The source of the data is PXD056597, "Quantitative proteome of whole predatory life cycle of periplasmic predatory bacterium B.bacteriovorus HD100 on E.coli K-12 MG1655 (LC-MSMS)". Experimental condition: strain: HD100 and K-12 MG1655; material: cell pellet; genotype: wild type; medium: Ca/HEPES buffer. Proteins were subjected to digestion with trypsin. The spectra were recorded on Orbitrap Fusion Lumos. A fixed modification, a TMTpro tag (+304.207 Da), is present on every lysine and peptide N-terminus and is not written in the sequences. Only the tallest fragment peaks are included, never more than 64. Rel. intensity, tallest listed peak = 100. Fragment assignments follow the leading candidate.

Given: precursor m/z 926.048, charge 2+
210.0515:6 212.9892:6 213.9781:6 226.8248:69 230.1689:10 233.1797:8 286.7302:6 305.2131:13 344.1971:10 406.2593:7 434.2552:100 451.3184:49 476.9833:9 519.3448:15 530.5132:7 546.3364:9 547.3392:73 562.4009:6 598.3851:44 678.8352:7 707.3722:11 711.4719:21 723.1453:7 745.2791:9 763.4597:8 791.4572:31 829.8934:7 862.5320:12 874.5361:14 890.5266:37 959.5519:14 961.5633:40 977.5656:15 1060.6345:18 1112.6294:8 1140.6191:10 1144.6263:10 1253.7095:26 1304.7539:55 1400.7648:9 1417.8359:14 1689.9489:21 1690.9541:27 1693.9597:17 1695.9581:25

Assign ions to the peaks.
y1 +K at 451.32; y2 +F at 598.39; y3 +L at 711.47; y4 +Y at 874.54; y5 +S at 961.56; y6 +V at 1060.63; y8 +PF at 1304.75; y9 +L at 1417.84; b1 +E at 434.26; b2 +L at 547.34; b4 +PF at 791.46; b5 +V at 890.53; b6 +S at 977.57; b7 +Y at 1140.62; b8 +L at 1253.71; b9 +F at 1400.76; b6-18 at 959.55; a1 at 406.26; a2 at 519.34; a4 at 763.46; a5 at 862.53; a7 at 1112.63; internal PFV at 344.20; internal PFVSYL at 707.37; intact tag at 305.21

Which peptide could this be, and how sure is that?
ELPFVSYLFK
Reliability: 0.99

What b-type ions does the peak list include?
b1, b2, b4, b5, b6, b7, b8 and b9.